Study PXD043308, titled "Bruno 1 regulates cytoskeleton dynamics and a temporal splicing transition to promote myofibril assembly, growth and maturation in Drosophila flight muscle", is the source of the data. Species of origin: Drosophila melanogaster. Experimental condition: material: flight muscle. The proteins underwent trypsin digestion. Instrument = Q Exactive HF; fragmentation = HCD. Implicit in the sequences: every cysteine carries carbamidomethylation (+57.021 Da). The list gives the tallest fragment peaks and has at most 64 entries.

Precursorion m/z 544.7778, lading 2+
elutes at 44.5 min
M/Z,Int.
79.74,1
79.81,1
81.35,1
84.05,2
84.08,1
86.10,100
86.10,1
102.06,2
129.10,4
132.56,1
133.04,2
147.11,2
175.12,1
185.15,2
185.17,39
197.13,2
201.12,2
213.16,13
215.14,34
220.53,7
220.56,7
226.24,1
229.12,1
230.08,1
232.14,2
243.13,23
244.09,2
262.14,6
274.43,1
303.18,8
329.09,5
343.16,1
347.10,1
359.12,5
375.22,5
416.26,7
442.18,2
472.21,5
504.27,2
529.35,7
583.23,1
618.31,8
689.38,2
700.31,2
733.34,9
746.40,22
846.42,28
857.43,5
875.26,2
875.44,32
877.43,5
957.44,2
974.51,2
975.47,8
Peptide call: IELDNELDK (99%)
Chemical formula: C46H77N11O19; Mass error: +1.2 ppm; Protein: Paramyosin, short form (Prm, P35416); Residues: 155-163; Measured neutral mass: 1087.541 Da
Annotated peaks: 147.11 y1 | 262.14 y2 | 375.22 y3 | 504.27 y4 | 618.31 y5 | 733.34 y6 | 846.42 y7 | 975.47 y8 | 243.13 b2 | 129.10 y1-H2O | 957.44 y8-H2O | 215.14 a2 | 201.12 internal LD-CO | 229.12 internal LD | 230.08 internal DN | 244.09 internal NE | 343.16 internal LDN | 359.12 internal DNE | 472.21 internal ELDN | 84.05 Imm-E-H2O | 84.08 Imm-K-NH3 | 86.10 Imm-L/I | 102.06 Imm-E
Likely also present: LVEGCLIAGR, 2+, precursor 544.30. Ions: 175.12 y1 | 213.16 b2 | 232.14 y2 | 303.18 y3 | 416.26 y4 | 529.35 y5 | 689.38 y6 | 746.40 y7 | 875.44 y8 | 974.51 y9